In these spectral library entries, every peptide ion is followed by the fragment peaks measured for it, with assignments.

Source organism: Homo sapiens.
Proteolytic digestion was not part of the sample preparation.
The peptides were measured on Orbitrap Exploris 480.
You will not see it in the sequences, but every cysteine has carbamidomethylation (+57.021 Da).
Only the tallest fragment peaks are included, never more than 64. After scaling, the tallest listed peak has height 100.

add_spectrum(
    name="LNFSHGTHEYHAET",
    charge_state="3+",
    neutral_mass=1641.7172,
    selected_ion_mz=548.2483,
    peaks=[(102.055, 28, "y1-H2O"), (106.050, 12), (110.072, 100, "Imm-H"), (120.066, 33, "y1"), (120.081, 32, "Imm-F"), (129.103, 69), (130.050, 12), (133.043, 15), (136.076, 21, "Imm-Y"), (143.118, 15), (146.082, 20), (173.092, 14, "internal-AE-CO"), (178.054, 24), (183.114, 40), (200.140, 17, "a2"), (201.088, 20, "internal-AE"), (210.026, 14), (211.108, 28, "b2-NH3"), (228.135, 70, "b2"), (231.098, 34, "y2-H2O"), (234.123, 13), (457.202, 16, "y4"), (486.586, 23), (502.884, 13), (508.561, 32), (509.249, 12), (510.886, 12), (531.723, 13), (534.259, 13), (534.731, 15), (542.250, 17, "precursor-H2O³⁺"), (542.567, 28, "precursor-NH3³⁺"), (543.800, 17), (544.053, 17), (575.240, 24), (584.252, 20), (591.261, 39, "y10²⁺"), (603.320, 22), (605.756, 21), (620.280, 12, "y5"), (634.772, 48, "y11²⁺"), (640.286, 12), (641.267, 26), (641.777, 15), (648.300, 20), (648.779, 39), (662.297, 27, "b11²⁺"), (663.311, 12), (695.342, 16), (697.805, 18, "b12²⁺"), (699.298, 25, "y12-H2O²⁺"), (705.797, 36), (708.305, 95, "y12²⁺"), (711.263, 14), (729.374, 34), (749.308, 12, "y6"), (756.325, 12, "y13-H2O²⁺"), (756.814, 20, "y13-NH3²⁺"), (762.327, 18, "b13²⁺"), (765.327, 99, "y13²⁺"), (770.814, 38), (771.305, 25), (796.338, 12), (1044.450, 23, "y9")]
)
P(correct): 99%